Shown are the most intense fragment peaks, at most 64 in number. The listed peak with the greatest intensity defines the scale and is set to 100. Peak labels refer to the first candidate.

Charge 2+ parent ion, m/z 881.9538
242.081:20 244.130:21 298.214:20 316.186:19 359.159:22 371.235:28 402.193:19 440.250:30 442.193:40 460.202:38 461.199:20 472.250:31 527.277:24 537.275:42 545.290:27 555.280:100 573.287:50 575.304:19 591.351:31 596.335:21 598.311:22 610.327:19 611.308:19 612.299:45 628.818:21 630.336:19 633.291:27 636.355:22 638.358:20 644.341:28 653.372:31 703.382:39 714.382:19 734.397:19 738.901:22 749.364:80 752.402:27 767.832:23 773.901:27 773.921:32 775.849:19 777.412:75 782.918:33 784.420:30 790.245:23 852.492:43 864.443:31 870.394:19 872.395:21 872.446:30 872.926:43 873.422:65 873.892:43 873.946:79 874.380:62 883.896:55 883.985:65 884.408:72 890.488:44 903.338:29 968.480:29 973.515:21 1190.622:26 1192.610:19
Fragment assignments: b3-H2O (242.081); int TTI (316.186); b4 (359.159); y3-H2O (371.235); b5-H2O (442.193); b5 (460.202); a6 (545.290); b6-H2O (555.280); b6 (573.287); y5 (591.351); b7-H2O (612.299); y14^2+ (752.402); y7 (777.412); b9 (873.422); y8 (890.488); b10-H2O (968.480); y11 (1190.622)
Assignment: GDSVTIGGWIGETTTIR (confidence 0.90)
Modified residues: none
Monoisotopic mass: 1761.8897 Da
Error: +1.9 ppm
Bond coverage: 7 of 16
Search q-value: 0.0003
Order not shown by the fragments: G1-S3, G7-W9, G11-E12, T13-R17

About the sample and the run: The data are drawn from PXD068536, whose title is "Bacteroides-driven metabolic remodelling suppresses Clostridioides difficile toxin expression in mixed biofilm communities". The sample was obtained from Phocaeicola dorei CL02T00C15. Sample details: strain: CL02T00C15; medium: SAB+ broth. Peptides were produced with trypsin as the protease. Analysis was carried out on timsTOF Pro.